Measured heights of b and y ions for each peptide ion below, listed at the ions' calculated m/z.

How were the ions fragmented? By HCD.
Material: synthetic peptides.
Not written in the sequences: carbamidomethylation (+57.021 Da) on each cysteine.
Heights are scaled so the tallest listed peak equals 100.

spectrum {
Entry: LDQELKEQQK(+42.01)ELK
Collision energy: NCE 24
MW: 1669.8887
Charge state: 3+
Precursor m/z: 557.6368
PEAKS
	[147.113,7] y(1)
	[229.118,18] b(2)
	[260.197,5] y(2)
	[357.177,6] b(3)
	[389.239,1] y(3)
	[472.756,2] y(7)++
	[486.219,4] b(4)
	[536.803,14] y(8)++
	[559.345,4] y(4)
	[593.346,23] y(9)++
	[657.867,30] y(10)++
	[687.404,6] y(5)
	[706.357,1] b(11)++
	[721.896,92] y(11)++
	[779.410,100] y(12)++
	[815.462,9] y(6)
	[944.505,4] y(7)
}

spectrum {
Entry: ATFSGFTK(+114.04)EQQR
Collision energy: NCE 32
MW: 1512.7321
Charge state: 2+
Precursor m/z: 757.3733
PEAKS
	[173.092,19] b(2)
	[175.119,16] y(1)
	[303.178,14] y(2)
	[320.160,3] b(3)
	[407.193,4] b(4)
	[431.236,24] y(3)
	[452.236,14] y(6)++
	[464.214,3] b(5)
	[525.770,9] y(7)++
	[542.259,2] b(9)++
	[554.281,9] y(8)++
	[560.279,47] y(4)
	[597.797,18] y(9)++
	[611.282,3] b(6)
	[671.331,15] y(10)++
	[712.330,2] b(7)
	[721.855,3] y(11)++
	[802.417,53] y(5)
	[903.464,90] y(6)
	[1050.533,43] y(7)
	[1107.554,100] y(8)
	[1194.586,93] y(9)
	[1341.655,28] y(10)
	[1442.702,2] y(11)
}

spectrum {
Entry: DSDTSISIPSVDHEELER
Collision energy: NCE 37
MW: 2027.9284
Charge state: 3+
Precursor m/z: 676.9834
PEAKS
	[175.119,18] y(1)
	[203.066,19] b(2)
	[304.162,3] y(2)
	[318.093,9] b(3)
	[406.698,10] y(6)++
	[417.246,7] y(3)
	[419.141,9] b(4)
	[464.212,11] y(7)++
	[513.746,9] y(8)++
	[546.288,12] y(4)
	[557.262,21] y(9)++
	[605.789,100] y(10)++
	[675.331,15] y(5)
	[812.390,56] y(6)
	[927.417,24] y(7)
	[1026.485,9] y(8)
	[1113.517,17] y(9)
	[1210.570,70] y(10)
	[1323.654,3] y(11)
}

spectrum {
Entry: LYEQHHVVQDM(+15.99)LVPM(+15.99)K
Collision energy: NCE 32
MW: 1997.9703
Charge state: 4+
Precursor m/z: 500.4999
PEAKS
	[147.113,5] y(1)
	[196.104,3] y(3)++
	[277.155,6] b(2)
	[294.148,12] y(2)
	[378.861,2] b(9)+++
	[391.201,100] y(3)
	[404.690,1] b(6)++
	[406.197,1] b(3)
	[417.204,6] b(10)+++
	[454.225,5] b(7)++
	[466.215,4] b(11)+++
	[490.269,15] y(4)
	[503.759,9] b(8)++
	[567.788,11] b(9)++
	[603.353,4] y(5)
	[625.302,93] b(10)++
	[671.315,1] b(5)
	[698.819,50] b(11)++
	[755.361,4] b(12)++
	[808.374,5] b(6)
	[907.442,5] b(7)
	[1006.510,5] b(8)
	[1249.596,1] b(10)
}